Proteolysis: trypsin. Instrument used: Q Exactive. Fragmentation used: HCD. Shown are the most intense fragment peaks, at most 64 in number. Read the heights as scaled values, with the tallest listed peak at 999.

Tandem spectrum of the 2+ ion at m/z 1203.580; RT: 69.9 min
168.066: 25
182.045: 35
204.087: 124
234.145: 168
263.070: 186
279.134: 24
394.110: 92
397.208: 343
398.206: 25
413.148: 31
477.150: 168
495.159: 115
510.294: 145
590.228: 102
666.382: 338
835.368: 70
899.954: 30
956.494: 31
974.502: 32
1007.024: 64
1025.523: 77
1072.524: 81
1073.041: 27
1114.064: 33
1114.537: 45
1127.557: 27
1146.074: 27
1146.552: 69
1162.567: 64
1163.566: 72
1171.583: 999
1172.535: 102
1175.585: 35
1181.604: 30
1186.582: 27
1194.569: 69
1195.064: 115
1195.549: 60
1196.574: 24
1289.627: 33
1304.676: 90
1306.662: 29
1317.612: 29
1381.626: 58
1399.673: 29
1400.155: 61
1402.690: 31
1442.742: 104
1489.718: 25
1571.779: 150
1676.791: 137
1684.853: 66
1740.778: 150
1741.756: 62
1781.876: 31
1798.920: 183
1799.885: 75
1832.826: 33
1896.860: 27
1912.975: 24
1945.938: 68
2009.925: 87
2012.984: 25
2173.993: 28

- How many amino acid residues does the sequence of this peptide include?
  The peptide is 20 residues long.

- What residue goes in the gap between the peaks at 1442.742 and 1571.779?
  The residue matching the gap of 129.037 is glutamate (E), residue mass 129.043.

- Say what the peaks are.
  {"y2 +SK": 234.145, "y3 +Y": 397.208, "y4 +I": 510.294, "y6 +GV": 666.382, "y9 +PFD": 1025.523, "y12 +FNR": 1442.742, "y13 +E": 1571.779, "y14 +I": 1684.853, "y15 +N": 1798.920, "y15++": 899.954, "y16++ +I": 956.494, "y17++ +T": 1007.024, "y19++ +M[+15.9949]M": 1146.074, "b2 +DM[+15.9949]": 263.070, "b3 +M": 394.110, "b4 +T": 495.159, "b7 +INI": 835.368, "b11": 1381.626, "b14 +PFD": 1740.778, "b16 +GV": 1896.860, "b17 +I": 2009.925, "y15-NH3": 1781.876, "y19-CH4SO++": 1114.064, "b4-H2O": 477.150, "b5-H2O": 590.228, "b17-CH4SO": 1945.938, "precursor-CH4SO++": 1171.583, "precursor-H2O++": 1194.569, "precursor-NH3++": 1195.064}

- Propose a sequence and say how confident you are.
  DM[+15.9949]MTINIEFNRPFDGVIYSK
ID confidence: 95%

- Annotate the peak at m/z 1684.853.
  m/z 1684.853 is identified as y14, representing the last 14 residues (IEFNRPFDGVIYSK), charge 1+.

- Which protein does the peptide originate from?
  ZP domain-containing protein (PSYICH_LOCUS11444, A0A9P0D5U5), residues 638 to 657.

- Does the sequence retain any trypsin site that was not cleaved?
  There are none.